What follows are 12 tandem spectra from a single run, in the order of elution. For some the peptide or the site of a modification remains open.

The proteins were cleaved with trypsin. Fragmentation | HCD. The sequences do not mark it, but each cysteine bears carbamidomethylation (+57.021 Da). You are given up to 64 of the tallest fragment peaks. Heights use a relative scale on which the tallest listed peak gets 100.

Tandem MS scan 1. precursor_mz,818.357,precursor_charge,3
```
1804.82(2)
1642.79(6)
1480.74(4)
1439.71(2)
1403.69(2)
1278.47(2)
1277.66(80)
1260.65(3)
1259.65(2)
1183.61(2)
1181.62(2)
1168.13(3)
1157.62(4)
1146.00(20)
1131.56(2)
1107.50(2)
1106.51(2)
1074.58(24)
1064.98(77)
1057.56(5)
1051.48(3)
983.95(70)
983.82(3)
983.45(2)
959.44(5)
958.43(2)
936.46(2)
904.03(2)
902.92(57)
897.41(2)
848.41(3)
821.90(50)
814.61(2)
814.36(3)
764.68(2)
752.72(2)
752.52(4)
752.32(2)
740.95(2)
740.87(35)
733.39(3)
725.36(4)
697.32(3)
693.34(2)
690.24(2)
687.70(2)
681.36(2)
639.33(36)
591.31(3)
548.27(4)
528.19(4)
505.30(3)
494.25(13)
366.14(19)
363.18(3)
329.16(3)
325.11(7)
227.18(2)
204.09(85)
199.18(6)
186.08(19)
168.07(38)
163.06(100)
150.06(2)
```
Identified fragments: [(505.30, "y4"), (733.39, "y6"), (848.41, "y7"), (227.18, "b2"), (681.36, "b6-NH3"), (199.18, "a2"), (168.07, "oxonium HexNAc-2H2O"), (186.08, "oxonium HexNAc-H2O"), (204.09, "oxonium HexNAc"), (366.14, "oxonium HexHexNAc"), (494.25, "Y2^3"), (528.19, "oxonium Hex2HexNAc"), (548.27, "Y3^3"), (639.33, "Y1^2"), (740.87, "Y2^2"), (821.90, "Y3^2"), (902.92, "Y4^2"), (983.95, "Y5^2"), (1074.58, "Y0"), (1277.66, "Y1"), (1480.74, "Y2"), (1642.79, "Y3"), (1804.82, "Y4")]
Possible peptides: {"LIDNN[Glycan:HexNAc2Hex6]KTEK": "90%"}
Modified residues: an N-glycan of composition HexNAc2Hex6 on N5 | Bonds covered: 3 of 8

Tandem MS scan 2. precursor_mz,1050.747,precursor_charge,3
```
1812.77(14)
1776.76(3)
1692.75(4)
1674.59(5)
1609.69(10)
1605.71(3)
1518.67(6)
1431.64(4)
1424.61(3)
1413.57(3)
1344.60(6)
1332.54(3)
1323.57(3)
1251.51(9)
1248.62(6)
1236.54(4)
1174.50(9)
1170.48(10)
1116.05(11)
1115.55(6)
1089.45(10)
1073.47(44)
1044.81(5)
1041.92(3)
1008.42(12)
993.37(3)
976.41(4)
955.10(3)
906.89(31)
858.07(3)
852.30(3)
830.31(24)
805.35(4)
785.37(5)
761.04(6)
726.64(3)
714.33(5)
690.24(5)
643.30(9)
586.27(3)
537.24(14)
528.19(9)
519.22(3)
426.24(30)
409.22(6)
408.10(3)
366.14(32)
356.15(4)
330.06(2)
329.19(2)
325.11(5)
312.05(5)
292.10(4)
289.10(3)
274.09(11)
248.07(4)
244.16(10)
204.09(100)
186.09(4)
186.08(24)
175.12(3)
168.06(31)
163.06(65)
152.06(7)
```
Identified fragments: [(244.16, "y2"), (976.41, "y8"), (1073.47, "y9"), (1236.54, "y10"), (1323.57, "y11"), (1424.61, "y12"), (186.09, "b2"), (1251.51, "b11"), (356.15, "b4-H2O"), (519.22, "b5-H2O"), (168.06, "oxonium HexNAc-2H2O"), (186.08, "oxonium HexNAc-H2O"), (204.09, "oxonium HexNAc"), (366.14, "oxonium HexHexNAc"), (528.19, "oxonium Hex2HexNAc"), (726.64, "Y3^3"), (805.35, "Y0^2"), (906.89, "Y1^2"), (1008.42, "Y2^2"), (1089.45, "Y3^2"), (1170.48, "Y4^2"), (1609.69, "Y0"), (1812.77, "Y1")]
Possible peptides: {"NATSYPPMCTQDPK with an N-glycan of about 1541 Da, composition not settled": "90%"}

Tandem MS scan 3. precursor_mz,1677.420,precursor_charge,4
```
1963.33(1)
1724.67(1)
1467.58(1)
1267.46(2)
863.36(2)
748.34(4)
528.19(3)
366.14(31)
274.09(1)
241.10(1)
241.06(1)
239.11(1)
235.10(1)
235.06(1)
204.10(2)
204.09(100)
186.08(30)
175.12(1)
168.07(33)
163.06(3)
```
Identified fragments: no assignments
Possible peptides: no reliable match

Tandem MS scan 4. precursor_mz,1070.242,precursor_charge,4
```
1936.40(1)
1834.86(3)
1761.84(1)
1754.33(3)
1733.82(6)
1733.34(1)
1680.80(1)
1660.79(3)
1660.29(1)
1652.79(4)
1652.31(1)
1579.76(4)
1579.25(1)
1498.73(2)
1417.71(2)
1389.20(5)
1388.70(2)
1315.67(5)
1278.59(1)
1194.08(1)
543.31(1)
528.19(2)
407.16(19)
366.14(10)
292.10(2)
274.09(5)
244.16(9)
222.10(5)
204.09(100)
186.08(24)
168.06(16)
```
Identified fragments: no assignments
Possible peptides: unassigned

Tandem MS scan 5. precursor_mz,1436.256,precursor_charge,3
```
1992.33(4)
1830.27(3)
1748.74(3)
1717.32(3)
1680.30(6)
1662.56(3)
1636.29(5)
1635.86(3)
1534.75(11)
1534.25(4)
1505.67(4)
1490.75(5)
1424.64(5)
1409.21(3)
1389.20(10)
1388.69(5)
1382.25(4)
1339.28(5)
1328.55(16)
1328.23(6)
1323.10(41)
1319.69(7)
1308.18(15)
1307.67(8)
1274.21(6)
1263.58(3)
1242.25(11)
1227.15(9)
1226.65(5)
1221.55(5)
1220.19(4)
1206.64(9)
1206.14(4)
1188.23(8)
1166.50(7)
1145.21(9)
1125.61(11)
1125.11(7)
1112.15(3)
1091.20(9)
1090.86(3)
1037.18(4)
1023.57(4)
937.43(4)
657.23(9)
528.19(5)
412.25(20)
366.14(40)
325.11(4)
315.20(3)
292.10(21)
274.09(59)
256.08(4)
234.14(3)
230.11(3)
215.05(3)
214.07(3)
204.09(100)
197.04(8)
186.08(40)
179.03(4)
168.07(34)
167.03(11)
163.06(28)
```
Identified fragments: no assignments
Possible peptides: unassigned

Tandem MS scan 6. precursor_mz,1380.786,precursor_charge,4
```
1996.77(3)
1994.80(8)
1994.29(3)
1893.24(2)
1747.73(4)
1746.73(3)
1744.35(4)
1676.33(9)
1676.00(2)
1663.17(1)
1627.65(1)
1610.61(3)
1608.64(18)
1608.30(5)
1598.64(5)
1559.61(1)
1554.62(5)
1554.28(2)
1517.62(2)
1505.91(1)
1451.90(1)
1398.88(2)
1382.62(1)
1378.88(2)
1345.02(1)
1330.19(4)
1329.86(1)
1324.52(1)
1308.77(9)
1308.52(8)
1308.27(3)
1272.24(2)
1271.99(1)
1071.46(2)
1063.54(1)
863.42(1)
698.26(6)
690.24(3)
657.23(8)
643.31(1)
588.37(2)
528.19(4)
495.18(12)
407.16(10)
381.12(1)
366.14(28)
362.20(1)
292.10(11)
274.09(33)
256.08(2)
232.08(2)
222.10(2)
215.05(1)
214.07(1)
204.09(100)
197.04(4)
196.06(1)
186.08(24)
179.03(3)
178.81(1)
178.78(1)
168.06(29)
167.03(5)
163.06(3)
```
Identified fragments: no assignments
Possible peptides: no reliable match

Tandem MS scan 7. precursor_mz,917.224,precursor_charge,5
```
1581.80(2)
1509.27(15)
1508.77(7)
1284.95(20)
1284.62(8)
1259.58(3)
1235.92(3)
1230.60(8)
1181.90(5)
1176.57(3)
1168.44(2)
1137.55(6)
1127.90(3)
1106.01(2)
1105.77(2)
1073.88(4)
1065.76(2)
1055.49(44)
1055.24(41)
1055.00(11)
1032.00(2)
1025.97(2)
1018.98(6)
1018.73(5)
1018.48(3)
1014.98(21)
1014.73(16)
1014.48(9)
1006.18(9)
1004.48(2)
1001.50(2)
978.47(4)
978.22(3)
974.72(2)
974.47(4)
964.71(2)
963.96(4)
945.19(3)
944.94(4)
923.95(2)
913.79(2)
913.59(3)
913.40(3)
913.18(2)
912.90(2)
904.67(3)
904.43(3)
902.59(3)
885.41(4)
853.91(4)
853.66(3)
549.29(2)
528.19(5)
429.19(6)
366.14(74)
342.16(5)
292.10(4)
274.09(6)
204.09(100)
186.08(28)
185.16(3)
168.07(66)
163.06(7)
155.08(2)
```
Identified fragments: no assignments
Possible peptides: no peptide assigned

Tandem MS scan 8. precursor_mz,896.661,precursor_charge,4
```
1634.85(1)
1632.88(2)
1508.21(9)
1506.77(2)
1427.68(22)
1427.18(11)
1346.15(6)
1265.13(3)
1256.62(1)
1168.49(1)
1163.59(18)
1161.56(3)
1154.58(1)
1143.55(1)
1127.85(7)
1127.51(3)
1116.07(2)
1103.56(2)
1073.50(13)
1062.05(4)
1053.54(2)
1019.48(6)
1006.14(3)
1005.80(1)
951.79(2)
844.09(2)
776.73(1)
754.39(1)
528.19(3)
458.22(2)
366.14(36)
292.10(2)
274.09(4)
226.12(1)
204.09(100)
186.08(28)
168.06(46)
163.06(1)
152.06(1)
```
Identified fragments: [(754.39, "y6"), (458.22, "b4"), (1143.55, "b10"), (1256.62, "b11"), (1506.77, "b13"), (1634.85, "b14"), (168.06, "oxonium HexNAc-2H2O"), (186.08, "oxonium HexNAc-H2O"), (204.09, "oxonium HexNAc"), (366.14, "oxonium HexHexNAc"), (528.19, "oxonium Hex2HexNAc"), (951.79, "Y4^3"), (1005.80, "Y5^3"), (1062.05, "Y0^2"), (1163.59, "Y1^2"), (1265.13, "Y2^2"), (1346.15, "Y3^2"), (1427.18, "Y4^2"), (1508.21, "Y5^2"), (1006.14, "Y5^3 iso1"), (1427.68, "Y4^2 iso1")]
Possible peptides: {"VDKDLQSLEDILHQVENK carrying about 1461 Da of N-glycan of unsettled composition": "90%"}

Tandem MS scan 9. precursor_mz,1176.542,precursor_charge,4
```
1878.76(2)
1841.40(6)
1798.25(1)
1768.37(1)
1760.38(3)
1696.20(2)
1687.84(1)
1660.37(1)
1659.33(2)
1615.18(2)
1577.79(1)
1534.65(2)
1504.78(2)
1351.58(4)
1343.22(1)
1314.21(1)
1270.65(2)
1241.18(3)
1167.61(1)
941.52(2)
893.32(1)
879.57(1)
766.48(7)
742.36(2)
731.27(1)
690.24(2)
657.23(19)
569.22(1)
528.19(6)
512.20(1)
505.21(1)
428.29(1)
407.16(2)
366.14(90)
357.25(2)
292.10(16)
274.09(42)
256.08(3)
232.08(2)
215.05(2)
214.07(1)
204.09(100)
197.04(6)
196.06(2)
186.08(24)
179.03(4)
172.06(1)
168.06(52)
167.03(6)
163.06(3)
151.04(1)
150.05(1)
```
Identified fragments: [(357.25, "y3"), (428.29, "y4"), (766.48, "y7"), (879.57, "y8"), (168.06, "oxonium HexNAc-2H2O"), (186.08, "oxonium HexNAc-H2O"), (204.09, "oxonium HexNAc"), (274.09, "oxonium NeuAc-H2O"), (292.10, "oxonium NeuAc"), (366.14, "oxonium HexHexNAc"), (512.20, "oxonium HexHexNAcFuc"), (528.19, "oxonium Hex2HexNAc"), (657.23, "oxonium HexHexNAcNeuAc"), (1241.18, "Y1^2"), (1314.21, "Y1+Fuc^2"), (1504.78, "Y4^2")]
Possible peptides: {"IYSN[Glycan:HexNAc5Hex6Fuc1NeuAc1]HSALESLALIPLQAPLK": "90%"}
Modified residues: an N-glycan of composition HexNAc5Hex6Fuc1NeuAc1 on N4 | Bonds covered: 4 of 20

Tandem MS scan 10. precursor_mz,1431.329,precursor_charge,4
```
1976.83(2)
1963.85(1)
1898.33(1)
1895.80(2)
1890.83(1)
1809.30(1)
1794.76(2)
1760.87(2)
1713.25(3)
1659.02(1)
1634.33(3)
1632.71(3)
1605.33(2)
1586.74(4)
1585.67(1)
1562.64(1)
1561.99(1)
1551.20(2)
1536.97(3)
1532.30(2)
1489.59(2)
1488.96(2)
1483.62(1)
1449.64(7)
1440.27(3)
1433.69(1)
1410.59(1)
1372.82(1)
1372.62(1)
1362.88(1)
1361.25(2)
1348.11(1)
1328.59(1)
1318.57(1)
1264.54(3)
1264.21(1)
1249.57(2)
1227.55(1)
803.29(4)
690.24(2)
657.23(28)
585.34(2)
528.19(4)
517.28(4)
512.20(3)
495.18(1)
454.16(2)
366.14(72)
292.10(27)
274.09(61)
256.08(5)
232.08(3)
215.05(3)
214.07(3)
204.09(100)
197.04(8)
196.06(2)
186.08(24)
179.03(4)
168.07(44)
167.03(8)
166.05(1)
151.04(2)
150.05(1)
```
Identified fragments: [(517.28, "y4"), (1249.57, "y9"), (1433.69, "y11"), (1632.71, "b14"), (168.07, "oxonium HexNAc-2H2O"), (186.08, "oxonium HexNAc-H2O"), (204.09, "oxonium HexNAc"), (366.14, "oxonium HexHexNAc"), (512.20, "oxonium HexHexNAcFuc"), (528.19, "oxonium Hex2HexNAc"), (1348.11, "Y0^2"), (1449.64, "Y1^2"), (1551.20, "Y2^2"), (1713.25, "Y4^2")]
Possible peptides: {"ELPGVCNETMMALWEECKPCLK, glycosylated (about 3026 Da of glycan, composition uncertain), taking the precursor as the M+1 isotope peak": "90%"}

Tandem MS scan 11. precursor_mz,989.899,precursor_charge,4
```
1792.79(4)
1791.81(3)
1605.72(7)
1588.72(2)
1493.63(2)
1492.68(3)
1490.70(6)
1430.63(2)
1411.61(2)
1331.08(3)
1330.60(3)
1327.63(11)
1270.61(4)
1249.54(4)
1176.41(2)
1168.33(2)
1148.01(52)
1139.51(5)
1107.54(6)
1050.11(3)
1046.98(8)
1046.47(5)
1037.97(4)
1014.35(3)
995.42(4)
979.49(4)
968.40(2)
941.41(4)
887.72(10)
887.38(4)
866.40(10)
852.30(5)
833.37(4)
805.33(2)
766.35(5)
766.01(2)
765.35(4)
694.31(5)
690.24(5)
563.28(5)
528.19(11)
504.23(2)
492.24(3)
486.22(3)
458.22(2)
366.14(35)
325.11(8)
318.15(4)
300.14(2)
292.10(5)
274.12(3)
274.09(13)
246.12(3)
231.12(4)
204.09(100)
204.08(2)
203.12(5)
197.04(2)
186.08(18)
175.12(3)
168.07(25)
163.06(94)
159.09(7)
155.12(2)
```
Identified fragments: [(175.12, "y1"), (246.12, "y4^2"), (1588.72, "y13"), (231.12, "b2"), (318.15, "b3"), (504.23, "b4"), (805.33, "b6"), (968.40, "b7"), (300.14, "b3-H2O"), (486.22, "b4-H2O"), (1411.61, "b11-H2O"), (203.12, "a2"), (168.07, "oxonium HexNAc-2H2O"), (186.08, "oxonium HexNAc-H2O"), (204.09, "oxonium HexNAc"), (366.14, "oxonium HexHexNAc"), (528.19, "oxonium Hex2HexNAc"), (833.37, "Y2^3"), (887.38, "Y3^3"), (941.41, "Y4^3"), (995.42, "Y5^3"), (1046.47, "Y0^2"), (1148.01, "Y1^2"), (1249.54, "Y2^2"), (274.12, "internal SW"), (159.09, "imm(W)"), (887.72, "Y3^3 iso1"), (1046.98, "Y0^2 iso1")]
Possible peptides: {"VMSWWDYGYQITAMANR carrying about 1865 Da of N-glycan of unsettled composition": "90%"}

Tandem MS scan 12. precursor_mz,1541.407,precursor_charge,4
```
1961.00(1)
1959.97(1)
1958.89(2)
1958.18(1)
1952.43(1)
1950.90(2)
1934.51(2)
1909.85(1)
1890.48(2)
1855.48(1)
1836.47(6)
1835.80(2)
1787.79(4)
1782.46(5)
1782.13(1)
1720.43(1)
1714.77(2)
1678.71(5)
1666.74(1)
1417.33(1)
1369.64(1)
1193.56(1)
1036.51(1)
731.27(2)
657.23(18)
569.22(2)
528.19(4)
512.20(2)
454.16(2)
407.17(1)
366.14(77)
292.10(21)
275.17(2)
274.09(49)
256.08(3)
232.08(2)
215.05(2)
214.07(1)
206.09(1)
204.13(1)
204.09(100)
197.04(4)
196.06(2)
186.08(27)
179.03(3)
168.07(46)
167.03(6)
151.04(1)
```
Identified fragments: no assignments
Possible peptides: unknown